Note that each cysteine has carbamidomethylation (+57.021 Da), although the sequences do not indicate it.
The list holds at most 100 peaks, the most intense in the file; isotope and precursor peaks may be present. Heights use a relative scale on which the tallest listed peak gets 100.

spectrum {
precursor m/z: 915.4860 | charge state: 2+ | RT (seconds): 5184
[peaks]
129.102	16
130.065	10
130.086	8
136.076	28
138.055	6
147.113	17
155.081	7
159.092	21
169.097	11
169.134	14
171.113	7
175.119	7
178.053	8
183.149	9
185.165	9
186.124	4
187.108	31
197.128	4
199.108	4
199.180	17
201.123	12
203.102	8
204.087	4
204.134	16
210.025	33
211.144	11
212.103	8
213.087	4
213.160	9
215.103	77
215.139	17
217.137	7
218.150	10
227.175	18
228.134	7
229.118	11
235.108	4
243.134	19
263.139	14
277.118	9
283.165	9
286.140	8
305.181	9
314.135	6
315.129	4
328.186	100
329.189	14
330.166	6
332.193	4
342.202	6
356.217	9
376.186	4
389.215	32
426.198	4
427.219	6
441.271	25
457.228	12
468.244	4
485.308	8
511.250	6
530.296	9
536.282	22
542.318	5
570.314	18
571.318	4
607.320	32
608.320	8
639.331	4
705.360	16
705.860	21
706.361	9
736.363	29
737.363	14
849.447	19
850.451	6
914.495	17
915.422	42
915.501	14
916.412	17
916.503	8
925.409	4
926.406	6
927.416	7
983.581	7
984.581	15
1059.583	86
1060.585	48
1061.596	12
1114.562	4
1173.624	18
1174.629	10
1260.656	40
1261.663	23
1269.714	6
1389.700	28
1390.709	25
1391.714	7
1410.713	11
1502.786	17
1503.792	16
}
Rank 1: DVILESNPLLEAFGNAK (very strong)
Mods: none; Molecular formula: C82H132N20O27; Calculated mass: 1828.9571 Da; Mass error: +0.2 ppm; Backbone bonds with an ion: 14 of 16; Protein match: Uncharacterized protein (PLOB_00048147, A0ABN8N259); Protein positions: 121-137
Interpreted peaks: 129.102 y1-H2O, 130.086 y1-NH3, 147.113 y1, 183.149 PL-CO internal, 185.165 VI-CO internal, 187.108 a2, 199.180 IL-CO internal, 201.123 y2-NH3, 211.144 PL internal, 212.103 NP internal, 213.160 VI internal, 215.103 b2, 215.139 LE-CO internal, 218.150 y2, 227.175 IL internal, 243.134 LE internal, 328.186 b3, 329.189 b3 M+1, 330.166 LES internal, 332.193 y3, 356.217 ILE internal, 389.215 y4, 441.271 b4, 530.296 y10^2+, 536.282 y5, 542.318 a5, 570.314 b5, 571.318 b5 M+1, 607.320 y6, 608.320 y6 M+1, 639.331 b6-H2O, 736.363 y7, 737.363 y7 M+1, 849.447 y8, 850.451 y8 M+1, 1059.583 y10, 1060.585 y10 M+1, 1061.596 y10 M+2, 1173.624 y11, 1174.629 y11 M+1, 1260.656 y12, 1261.663 y12 M+1, 1389.700 y13, 1390.709 y13 M+1, 1391.714 y13 M+2, 1502.786 y14, 1503.792 y14 M+1

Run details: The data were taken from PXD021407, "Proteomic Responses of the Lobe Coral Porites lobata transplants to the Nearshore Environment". Material from Porites lobata was analysed. Reciprocal transplant experiment with lobe coral colonies from a polluted nearshore site and a less polluted offshore site, testing whether the populations are locally adapted. Fragments of three colonies per population were back- or cross-transplanted for 30 days (4 origin-by-site treatments) and the coral host proteome was compared. The sample was digested using trypsin. Precursors were fragmented using HCD; instrument: Q Exactive.